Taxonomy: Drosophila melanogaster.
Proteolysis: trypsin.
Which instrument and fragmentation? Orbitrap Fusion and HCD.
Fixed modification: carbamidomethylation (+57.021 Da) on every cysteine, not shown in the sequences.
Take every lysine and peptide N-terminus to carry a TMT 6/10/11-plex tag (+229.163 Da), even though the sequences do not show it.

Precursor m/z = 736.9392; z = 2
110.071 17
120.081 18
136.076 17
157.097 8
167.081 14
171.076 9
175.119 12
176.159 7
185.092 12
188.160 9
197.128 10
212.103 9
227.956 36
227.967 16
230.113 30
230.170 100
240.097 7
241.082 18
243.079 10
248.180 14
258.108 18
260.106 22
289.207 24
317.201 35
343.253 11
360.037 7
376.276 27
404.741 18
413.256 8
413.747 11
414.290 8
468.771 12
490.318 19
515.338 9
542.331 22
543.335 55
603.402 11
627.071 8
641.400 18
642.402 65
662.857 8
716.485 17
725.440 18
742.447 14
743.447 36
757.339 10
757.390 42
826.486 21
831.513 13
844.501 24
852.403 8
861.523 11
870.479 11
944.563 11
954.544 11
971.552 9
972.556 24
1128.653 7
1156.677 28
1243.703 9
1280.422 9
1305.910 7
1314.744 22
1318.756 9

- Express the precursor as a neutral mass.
  That works out to 1471.864 Da: (m/z − 1.00728) × 2.

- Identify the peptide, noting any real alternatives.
    SPVEDLLNK - 0.99

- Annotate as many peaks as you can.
  cleaved tag (230.170); a1 (289.207); b1 (317.201); y1 (376.276); y2 (490.318); y3 (603.402); y4 (716.485); b5 (757.390); y5 (831.513); b6 (870.479); y8 (1156.677)

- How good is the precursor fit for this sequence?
  The m/z should be 736.9399 in theory, so the error is -0.9 ppm.

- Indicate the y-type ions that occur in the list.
  y1, y2, y3, y4, y5 and y8.

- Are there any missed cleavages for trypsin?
  No missed cleavages.

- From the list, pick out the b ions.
  b1, b5 and b6.